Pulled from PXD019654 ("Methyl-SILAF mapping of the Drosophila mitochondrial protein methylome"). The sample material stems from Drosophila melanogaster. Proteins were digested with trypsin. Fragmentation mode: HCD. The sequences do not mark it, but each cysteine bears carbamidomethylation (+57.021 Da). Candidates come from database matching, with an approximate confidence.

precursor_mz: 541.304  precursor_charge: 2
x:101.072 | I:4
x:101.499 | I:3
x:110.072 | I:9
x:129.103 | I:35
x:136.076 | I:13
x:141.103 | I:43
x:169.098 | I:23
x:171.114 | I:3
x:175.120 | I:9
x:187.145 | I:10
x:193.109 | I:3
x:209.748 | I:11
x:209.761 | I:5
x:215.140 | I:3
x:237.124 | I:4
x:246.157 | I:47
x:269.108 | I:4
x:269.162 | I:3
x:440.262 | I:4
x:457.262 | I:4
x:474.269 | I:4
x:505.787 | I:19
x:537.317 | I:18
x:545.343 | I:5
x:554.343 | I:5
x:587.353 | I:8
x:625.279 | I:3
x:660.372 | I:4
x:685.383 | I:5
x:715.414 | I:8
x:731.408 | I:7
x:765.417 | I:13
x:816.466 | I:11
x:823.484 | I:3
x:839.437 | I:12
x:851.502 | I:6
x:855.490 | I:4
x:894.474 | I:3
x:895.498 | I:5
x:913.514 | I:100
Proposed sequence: APPTQILDAR (prob. 0.99)
PTMs: none
Cleavages seen: 8 of 9
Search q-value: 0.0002
Protein's organism: Drosophila melanogaster
Measured neutral mass: 1080.593 Da
Termini: one end was not made by the enzyme
Residues whose order the peaks leave open: L7-D8
Peak labels: 101.072 = Q immonium | 141.103 = a2 | 169.098 = b2 | 175.120 = y1 | 246.157 = y2 | 457.262 = y8++ | 474.269 = y4 | 505.787 = y9++ | 587.353 = y5 | 715.414 = y6 | 816.466 = y7 | 895.498 = y8-H2O | 913.514 = y8